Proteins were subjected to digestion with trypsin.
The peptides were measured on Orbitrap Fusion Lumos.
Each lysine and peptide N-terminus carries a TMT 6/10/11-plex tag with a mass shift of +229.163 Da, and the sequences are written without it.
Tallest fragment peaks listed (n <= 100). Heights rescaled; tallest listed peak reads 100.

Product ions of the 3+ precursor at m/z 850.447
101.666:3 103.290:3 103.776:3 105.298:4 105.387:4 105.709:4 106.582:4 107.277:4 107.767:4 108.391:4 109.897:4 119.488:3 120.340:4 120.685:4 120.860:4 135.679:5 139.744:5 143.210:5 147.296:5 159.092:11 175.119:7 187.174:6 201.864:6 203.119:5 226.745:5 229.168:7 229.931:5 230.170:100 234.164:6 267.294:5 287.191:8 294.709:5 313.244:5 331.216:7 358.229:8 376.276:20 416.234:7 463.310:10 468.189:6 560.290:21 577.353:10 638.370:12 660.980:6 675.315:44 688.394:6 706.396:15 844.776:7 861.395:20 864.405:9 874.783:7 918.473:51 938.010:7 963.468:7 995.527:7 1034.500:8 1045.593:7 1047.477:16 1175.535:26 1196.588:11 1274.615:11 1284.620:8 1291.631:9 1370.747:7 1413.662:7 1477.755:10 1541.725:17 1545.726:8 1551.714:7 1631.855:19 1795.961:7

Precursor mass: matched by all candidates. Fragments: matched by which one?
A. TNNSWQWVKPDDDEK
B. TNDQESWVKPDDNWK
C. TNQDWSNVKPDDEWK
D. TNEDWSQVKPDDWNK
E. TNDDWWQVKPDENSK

E (TNDDWWQVKPDENSK). Matched b and y ions: 2 for A, 4 for B, 3 for C, 2 for D and 16 for E.

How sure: 99%
Fragment ions: 376.276: y1; 463.310: y2; 577.353: y3; 706.396: y4; 918.473: y6; 638.370: y7^2; 938.010: y11^2; 995.527: y12^2; 331.216: b1; 560.290: b3; 675.315: b4; 861.395: b5; 1047.477: b6; 1175.535: b7; 1274.615: b8; 1631.855: b9; 844.776: prec-NH3^3; 159.092: immonium W; 230.170: intact tag